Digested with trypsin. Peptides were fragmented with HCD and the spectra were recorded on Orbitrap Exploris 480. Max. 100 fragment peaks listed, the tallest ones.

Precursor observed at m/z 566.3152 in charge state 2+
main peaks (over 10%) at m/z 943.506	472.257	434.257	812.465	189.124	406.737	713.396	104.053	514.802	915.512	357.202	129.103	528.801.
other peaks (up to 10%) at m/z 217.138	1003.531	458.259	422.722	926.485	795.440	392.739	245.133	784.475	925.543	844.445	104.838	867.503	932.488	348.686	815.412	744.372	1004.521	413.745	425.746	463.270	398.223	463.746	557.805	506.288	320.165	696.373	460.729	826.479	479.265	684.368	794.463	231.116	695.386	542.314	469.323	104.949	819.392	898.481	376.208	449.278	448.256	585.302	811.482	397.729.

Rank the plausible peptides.
KAIREDVMIG (high)

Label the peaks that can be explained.
- 104.053: Imm-M
- 189.124: y2
- 217.138: internal MI-CO
- 231.116: internal VM
- 245.133: internal MI
- 320.165: y3
- 348.686: b6-NH3(2+)
- 357.202: b6(2+)
- 397.729: b7-H2O(2+)
- 398.223: b7-NH3(2+)
- 406.737: b7(2+)
- 463.746: b8-NH3(2+)
- 469.323: b4
- 472.257: b8(2+)
- 528.801: b9(2+)
- 557.805: precursor-NH3(2+)
- 695.386: b6-H2O
- 696.373: b6-NH3
- 713.396: b6
- 784.475: a7
- 794.463: b7-H2O
- 795.440: b7-NH3
- 812.465: b7
- 915.512: a8
- 926.485: b8-NH3
- 932.488: y8
- 943.506: b8
- 1003.531: y9

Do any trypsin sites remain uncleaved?
Number missed: 2, directly after K1 and R4.

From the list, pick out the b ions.
b4, b6, b7, b8 and b9.

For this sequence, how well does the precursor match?
Calculated m/z 566.3132 implies an error of +3.6 ppm.